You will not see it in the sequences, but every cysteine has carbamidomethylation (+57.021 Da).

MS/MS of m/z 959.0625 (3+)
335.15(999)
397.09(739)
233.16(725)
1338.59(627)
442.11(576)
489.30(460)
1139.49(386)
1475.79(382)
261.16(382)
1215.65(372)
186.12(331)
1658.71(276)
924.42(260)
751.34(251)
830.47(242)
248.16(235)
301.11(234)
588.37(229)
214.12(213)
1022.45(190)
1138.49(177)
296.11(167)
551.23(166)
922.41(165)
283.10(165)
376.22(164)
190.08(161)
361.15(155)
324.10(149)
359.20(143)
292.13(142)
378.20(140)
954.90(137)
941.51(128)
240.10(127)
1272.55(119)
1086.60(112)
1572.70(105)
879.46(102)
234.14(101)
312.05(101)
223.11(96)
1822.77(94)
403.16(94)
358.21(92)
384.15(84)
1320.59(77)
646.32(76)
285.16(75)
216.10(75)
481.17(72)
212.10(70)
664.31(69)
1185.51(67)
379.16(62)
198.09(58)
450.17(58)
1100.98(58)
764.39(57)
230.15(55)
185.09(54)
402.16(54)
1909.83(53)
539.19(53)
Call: NGQTNCYQSYSTMSITDCRETGSSK
Certainty: 85%
Modifications: only the fixed ones
Monoisotopic mass: 2874.1855 Da
Precursor mass error: -6.9 ppm
Precursor neutral mass: 2874.166 Da
Residues the ladder does not order: N1-C6, Y7-Q8, Y10-S11, T12-D17, R19-T21, G22-S23, S24-K25
Marked peaks:
- 234.14: y(2)+
- 378.20: y(4)+
- 764.39: y(7)+
- 924.42: y(8)+
- 1572.70: y(14)+
- 1822.77: y(16)+
- 1909.83: y(17)+
- 1100.98: y(19)++
- 283.10: b(3)-NH3+
- 384.15: b(4)-NH3+

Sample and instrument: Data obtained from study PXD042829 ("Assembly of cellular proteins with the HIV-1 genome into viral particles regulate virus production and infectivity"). Origin (species): Homo sapiens. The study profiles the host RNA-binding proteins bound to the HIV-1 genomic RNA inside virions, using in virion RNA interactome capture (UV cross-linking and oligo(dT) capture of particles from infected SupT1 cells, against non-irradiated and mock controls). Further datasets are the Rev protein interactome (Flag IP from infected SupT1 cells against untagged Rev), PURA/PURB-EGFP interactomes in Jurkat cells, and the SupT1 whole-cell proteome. Experimental condition: strain: SupT1; material: virion RNA interactome capture eluate (oligo(dT) capture of purified viral particles). The proteins underwent trypsin digestion. Acquisition instrument: Q Exactive. Where isotope peaks gave a fragment's charge, it was converted to its singly charged m/z.